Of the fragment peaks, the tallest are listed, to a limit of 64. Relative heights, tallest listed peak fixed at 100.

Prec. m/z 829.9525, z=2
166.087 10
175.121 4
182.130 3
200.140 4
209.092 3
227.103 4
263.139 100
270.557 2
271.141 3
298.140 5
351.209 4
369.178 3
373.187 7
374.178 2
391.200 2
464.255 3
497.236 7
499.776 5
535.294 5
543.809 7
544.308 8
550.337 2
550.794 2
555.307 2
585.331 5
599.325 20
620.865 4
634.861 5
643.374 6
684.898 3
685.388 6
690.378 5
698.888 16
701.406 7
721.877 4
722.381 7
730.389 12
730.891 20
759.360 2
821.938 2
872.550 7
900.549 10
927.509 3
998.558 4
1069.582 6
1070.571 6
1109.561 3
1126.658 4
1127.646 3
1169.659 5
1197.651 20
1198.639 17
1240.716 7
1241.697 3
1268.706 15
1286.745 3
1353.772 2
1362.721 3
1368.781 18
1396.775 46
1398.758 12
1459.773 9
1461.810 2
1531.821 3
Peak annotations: 263.139 y2; 1396.775 b14; 730.891 y14(2+)+i; 1197.651 b12; 1368.781 a14; 698.888 b14(2+); 1268.706 b13; 730.389 y14(2+); 166.087 y1; 900.549 b9; 1459.773 y14; 1240.716 a13; 872.550 a9; 497.236 int PEAAQ; 373.187 y3-H2O; 722.381 y14-NH3(2+)+i; 634.861 b13(2+); 690.378 b14-NH3(2+); 298.140 int PEA; 721.877 y14-NH3(2+); 200.140 b2; 1126.658 b11; 227.103 int PE; 209.092 int PE-H2O; 1362.721 y13; 369.178 int PEAA; 182.130 b2-H2O; 271.141 int AAQ; 1109.561 y11; 391.200 y3; 374.178 y3-NH3; 759.360 y7; 550.337 b5; 555.307 b11-NH3(2+)
Potential peptides:
1. KAPPRPGPVPEAAQPF | 99%
Calculated mass: 1657.8940 Da
Precursor error: -2.2 ppm
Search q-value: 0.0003
Species: Homo sapiens
Cleavage: one end was not made by the enzyme

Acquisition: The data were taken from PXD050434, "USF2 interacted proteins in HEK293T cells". The sample was taken from Homo sapiens. Recorded for this sample: strain: HEK293T; material: cells; genotype: overexpression of GFP-USF2; treatment: GFP-Trap pull-down (bait GFP-USF2); extract: GFP-Trap eluate. Enzyme: trypsin. MS2 spectra: HCD, acquired on Orbitrap Exploris 240.